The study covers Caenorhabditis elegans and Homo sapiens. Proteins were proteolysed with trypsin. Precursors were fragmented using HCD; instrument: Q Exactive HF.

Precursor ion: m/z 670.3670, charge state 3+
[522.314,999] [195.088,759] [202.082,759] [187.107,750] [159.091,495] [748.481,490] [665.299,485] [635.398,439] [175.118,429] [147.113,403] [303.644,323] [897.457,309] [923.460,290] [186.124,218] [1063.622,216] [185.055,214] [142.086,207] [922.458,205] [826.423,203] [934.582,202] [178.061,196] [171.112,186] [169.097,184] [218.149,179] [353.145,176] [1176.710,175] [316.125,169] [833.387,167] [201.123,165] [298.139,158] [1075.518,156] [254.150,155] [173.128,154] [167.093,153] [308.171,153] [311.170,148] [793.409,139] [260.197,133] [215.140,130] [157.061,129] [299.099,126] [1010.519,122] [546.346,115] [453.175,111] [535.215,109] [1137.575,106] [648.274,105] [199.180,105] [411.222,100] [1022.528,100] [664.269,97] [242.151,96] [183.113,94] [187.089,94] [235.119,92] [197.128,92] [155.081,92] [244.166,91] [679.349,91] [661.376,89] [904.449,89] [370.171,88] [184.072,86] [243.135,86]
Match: GHLENNPALEK[+58.0055]LLPHIR
Assignment confidence: 75%
Other candidates: something else 25%
Measured neutral mass: 2008.079 Da
Ions assigned: 167.093 is a2 | 175.118 is y1 | 195.088 is b2 | 308.171 is b3 | 411.222 is int(PALE) | 522.314 is y4 | 635.398 is y5 | 648.274 is b6-NH3 | 665.299 is b6 | 748.481 is y6 | 833.387 is b8 | 934.582 is y7 | 1063.622 is y8 | 1075.518 is b10 | 1176.710 is y9